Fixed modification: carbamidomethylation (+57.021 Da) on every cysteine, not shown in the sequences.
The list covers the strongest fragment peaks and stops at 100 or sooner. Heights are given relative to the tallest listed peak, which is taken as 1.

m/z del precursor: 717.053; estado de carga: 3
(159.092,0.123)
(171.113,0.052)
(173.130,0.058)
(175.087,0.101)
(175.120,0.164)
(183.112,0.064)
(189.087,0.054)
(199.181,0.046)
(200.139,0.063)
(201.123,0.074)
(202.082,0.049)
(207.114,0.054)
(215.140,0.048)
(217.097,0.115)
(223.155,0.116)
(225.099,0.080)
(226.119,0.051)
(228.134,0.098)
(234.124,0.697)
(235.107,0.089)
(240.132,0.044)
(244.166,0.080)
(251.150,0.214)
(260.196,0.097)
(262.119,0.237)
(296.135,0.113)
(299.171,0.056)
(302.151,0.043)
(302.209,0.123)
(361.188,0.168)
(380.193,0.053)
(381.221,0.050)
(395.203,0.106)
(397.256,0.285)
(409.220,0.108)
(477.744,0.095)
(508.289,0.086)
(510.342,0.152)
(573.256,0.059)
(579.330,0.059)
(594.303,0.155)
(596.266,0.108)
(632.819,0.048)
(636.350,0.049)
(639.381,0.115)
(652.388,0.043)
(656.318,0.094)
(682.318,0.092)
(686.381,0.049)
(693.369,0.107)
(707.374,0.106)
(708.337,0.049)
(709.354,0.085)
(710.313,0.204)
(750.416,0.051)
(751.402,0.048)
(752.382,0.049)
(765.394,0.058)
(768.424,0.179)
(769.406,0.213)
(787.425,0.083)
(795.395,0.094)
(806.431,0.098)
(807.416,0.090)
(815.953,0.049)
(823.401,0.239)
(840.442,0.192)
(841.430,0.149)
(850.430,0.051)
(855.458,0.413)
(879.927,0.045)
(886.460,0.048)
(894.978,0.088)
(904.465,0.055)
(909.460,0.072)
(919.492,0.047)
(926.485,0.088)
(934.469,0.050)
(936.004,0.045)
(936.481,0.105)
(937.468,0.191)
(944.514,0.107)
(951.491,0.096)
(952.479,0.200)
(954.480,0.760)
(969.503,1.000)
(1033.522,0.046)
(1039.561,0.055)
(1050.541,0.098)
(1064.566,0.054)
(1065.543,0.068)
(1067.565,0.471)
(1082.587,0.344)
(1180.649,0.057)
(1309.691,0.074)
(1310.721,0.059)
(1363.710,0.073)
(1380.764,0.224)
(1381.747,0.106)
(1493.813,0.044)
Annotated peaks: y2 = 260.196 | y3 = 397.256 | y4 = 510.342 | y5 = 639.381 | y6 = 768.424 | y7 = 855.458 | y8 = 969.503 | y9 = 1082.587 | y11 = 1309.691 | y12 = 1380.764 | y13 = 1493.813 | y14²⁺ = 815.953 | y16²⁺ = 894.978 | y17²⁺ = 944.514 | b2 = 262.119 | b3 = 361.188 | b6 = 656.318 | b7 = 769.406 | b8 = 840.442 | b9 = 954.480 | b9²⁺ = 477.744 | b10 = 1067.565 | b11 = 1180.649 | b13 = 1381.747 | y6-H2O = 750.416 | y8-H2O = 951.491 | y8-NH3 = 952.479 | y9-H2O = 1064.566 | y9-NH3 = 1065.543 | y16-NH3²⁺ = 886.460 | y17-NH3²⁺ = 936.004 | b7-H2O = 751.402 | b7-NH3 = 752.382 | b8-NH3 = 823.401 | b9-H2O = 936.481 | b9-NH3 = 937.468 | b10-NH3 = 1050.541 | b13-H2O = 1363.710 | a2 = 234.124 | a9 = 926.485 | int(VA) = 171.113 | int(NI-CO) = 200.139 | int(NS) = 202.082 | int(HI-CO) = 223.155 | int(SH) = 225.099 | int(NI) = 228.134 | int(HI) = 251.150 | int(ASH) = 296.135 | int(IAN) = 299.171 | int(ELH) = 380.193 | int(VASH) = 395.203 | int(ASHI) = 409.220
Putative IDs:
1. NFVASHIANILNSEELHIK [99%]
Mods: none | Formula: C96H153N27O29 | Matched intensity: 70% | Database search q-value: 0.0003 | Neutral mass: 2148.137 Da

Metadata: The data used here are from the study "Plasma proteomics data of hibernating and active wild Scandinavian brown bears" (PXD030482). Sample: Ursus arctos arctos. Enzyme: trypsin. How were the spectra acquired? On Q Exactive HF, using HCD.